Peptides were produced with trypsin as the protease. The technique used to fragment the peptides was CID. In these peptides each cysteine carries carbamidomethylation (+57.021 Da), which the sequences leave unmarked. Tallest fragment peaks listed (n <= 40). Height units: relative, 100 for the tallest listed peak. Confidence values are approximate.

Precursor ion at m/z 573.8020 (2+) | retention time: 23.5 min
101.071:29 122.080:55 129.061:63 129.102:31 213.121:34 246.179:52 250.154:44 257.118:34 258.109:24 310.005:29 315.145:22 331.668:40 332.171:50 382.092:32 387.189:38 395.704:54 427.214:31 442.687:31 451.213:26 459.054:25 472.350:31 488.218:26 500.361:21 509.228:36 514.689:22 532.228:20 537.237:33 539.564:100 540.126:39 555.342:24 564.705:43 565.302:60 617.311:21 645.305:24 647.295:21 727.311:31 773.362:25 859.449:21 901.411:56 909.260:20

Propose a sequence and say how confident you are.
MRDELQQVK, probability 0.95

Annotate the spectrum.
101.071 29 Q immonium
122.080 55 unassigned
129.061 63 unassigned
129.102 31 y1-H2O
213.121 34 unassigned
246.179 52 y2
250.154 44 unassigned
257.118 34 unassigned
258.109 24 unassigned
310.005 29 unassigned
315.145 22 unassigned
331.668 40 unassigned
332.171 50 unassigned
382.092 32 unassigned
387.189 38 b6 2+
395.704 54 unassigned
427.214 31 unassigned
442.687 31 unassigned
451.213 26 b7 2+
459.054 25 unassigned
472.350 31 unassigned
488.218 26 unassigned
500.361 21 unassigned
509.228 36 unassigned
514.689 22 unassigned
532.228 20 b4
537.237 33 unassigned
539.564 100 unassigned
540.126 39 unassigned
555.342 24 unassigned
564.705 43 unassigned
565.302 60 unassigned
617.311 21 a5
645.305 24 b5
647.295 21 unassigned
727.311 31 unassigned
773.362 25 b6
859.449 21 y7
901.411 56 b7
909.260 20 unassigned

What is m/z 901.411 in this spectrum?
Ion b7 is the peak at m/z 901.411: the first 7 residues (MRDELQQ), charge 1+.